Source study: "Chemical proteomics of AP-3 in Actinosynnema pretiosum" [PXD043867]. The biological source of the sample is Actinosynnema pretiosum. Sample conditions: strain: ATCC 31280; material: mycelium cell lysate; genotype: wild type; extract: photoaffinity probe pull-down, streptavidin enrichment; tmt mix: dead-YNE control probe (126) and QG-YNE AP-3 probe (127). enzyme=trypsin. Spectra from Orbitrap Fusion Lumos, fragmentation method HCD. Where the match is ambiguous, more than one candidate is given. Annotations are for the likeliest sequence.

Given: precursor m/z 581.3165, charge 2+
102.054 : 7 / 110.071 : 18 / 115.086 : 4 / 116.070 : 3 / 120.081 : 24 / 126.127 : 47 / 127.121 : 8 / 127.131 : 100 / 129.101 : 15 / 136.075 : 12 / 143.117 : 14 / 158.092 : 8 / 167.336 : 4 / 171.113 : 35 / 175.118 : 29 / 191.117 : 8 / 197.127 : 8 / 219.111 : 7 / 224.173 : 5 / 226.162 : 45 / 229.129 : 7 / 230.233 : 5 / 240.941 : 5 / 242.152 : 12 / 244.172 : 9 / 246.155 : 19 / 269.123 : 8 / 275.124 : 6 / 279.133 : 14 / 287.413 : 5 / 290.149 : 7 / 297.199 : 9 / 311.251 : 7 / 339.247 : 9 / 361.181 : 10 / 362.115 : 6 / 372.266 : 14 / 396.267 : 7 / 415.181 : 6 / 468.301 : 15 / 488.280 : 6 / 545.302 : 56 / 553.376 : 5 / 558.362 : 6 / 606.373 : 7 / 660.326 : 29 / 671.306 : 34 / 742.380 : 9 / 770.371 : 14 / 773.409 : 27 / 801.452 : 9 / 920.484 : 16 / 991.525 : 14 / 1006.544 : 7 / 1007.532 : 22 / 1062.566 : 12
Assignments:
  175.118 y1
  246.155 y2
  488.280 y4
  545.302 y5
  660.326 y6
  773.409 y7
  920.484 y8
  991.525 y9
  1062.566 y10
  171.113 b2
  242.152 b3
  158.092 y1-NH3
  229.129 y2-NH3
  143.117 a2
  290.149 int AAF
  415.181 int DGLE
  102.054 immonium E
  120.081 immonium F
Sequence: VAAFLDGLEAR
Estimated confidence: 0.99
Chemical formula: C52H84N14O16 | Precursor mass error: -0.5 ppm | Matched intensity: 38% | Backbone bonds with an ion: 9 of 10 | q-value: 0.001 | From protein: Histidine phosphatase family protein (KCV87_17555, A0AA45LE66) | Position in protein: 130-140 | Taxon: Actinosynnema pretiosum